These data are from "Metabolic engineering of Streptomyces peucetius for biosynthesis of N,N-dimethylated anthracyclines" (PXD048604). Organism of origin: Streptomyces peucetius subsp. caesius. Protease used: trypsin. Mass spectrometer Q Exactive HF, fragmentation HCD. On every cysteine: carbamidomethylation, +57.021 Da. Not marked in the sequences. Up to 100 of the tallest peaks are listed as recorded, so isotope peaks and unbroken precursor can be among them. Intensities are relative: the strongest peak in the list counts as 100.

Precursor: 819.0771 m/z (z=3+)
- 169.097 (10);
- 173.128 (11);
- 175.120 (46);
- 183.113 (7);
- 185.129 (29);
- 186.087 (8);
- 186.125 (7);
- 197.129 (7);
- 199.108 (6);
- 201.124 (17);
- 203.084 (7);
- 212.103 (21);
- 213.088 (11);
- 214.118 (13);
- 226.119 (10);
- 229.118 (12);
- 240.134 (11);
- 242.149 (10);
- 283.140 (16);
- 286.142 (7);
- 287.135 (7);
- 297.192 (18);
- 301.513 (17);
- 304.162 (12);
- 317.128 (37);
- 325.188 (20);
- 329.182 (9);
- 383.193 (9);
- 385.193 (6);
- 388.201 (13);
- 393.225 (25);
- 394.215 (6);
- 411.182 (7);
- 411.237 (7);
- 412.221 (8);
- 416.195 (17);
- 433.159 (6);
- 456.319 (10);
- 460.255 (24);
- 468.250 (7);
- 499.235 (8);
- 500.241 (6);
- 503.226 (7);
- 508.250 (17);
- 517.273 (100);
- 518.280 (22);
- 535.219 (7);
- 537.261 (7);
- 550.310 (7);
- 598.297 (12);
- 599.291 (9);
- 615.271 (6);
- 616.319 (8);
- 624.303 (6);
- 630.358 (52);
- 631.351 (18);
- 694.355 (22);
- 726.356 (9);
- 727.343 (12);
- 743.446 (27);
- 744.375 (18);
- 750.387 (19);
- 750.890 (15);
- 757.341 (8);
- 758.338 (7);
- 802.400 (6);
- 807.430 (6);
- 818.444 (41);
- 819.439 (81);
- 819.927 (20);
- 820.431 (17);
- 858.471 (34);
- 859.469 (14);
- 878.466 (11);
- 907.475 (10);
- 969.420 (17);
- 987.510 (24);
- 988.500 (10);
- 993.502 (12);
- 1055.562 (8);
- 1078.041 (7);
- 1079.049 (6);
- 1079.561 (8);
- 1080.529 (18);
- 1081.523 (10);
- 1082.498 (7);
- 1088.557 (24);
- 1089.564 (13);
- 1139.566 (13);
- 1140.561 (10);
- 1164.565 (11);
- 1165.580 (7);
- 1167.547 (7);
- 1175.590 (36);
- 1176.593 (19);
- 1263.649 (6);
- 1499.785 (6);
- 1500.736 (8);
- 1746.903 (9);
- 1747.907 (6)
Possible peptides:
- MANVSLQPDPGGLSTEDLIGGVER (very strong, 99%)
Modified residues: none
Elemental formula: C103H171N29O38S
Calculated mass: 2454.2061 Da
Explained intensity: 55%
Bonds covered: 18 of 23
Measured neutral mass: 2454.209 Da
Stretches of unproven order: M1-A2, P8-D9, P10-G12, G21-V22
Fragment ions:
- y1, 175.120
- y2, 304.162
- y4, 460.255
- y5, 517.273
- y6, 630.358
- y7, 743.446
- y8, 858.471
- y9, 987.510
- y10, 1088.557
- y11, 1175.590
- y15, 1499.785
- y15++, 750.387
- b2, 203.084
- b3, 317.128
- b4, 416.195
- b5, 503.226
- b6, 616.319
- b7, 744.375
- b12, 1167.547
- y2-NH3, 287.135
- b6-H2O, 598.297
- b6-NH3, 599.291
- b7-H2O, 726.356
- b7-NH3, 727.343
- a4, 388.201
- int(SL-CO), 173.128
- int(SL-H2O), 183.113
- int(AN), 186.087
- int(NV-CO), 186.125
- int(SL), 201.124
- int(PGG), 212.103
- int(PD), 213.088
- int(NV), 214.118
- int(QP), 226.119
- int(DL), 229.118
- int(LQ), 242.149
- int(GVE), 286.142
- int(PGGL), 325.188
- int(SLQ), 329.182
- int(PGGLS), 412.221
- int(STED), 433.159
- y5 isotope, 518.280
- y15++ isotope, 750.890
- y8 isotope, 859.469
- y10 isotope, 1089.564
- y11 isotope, 1176.593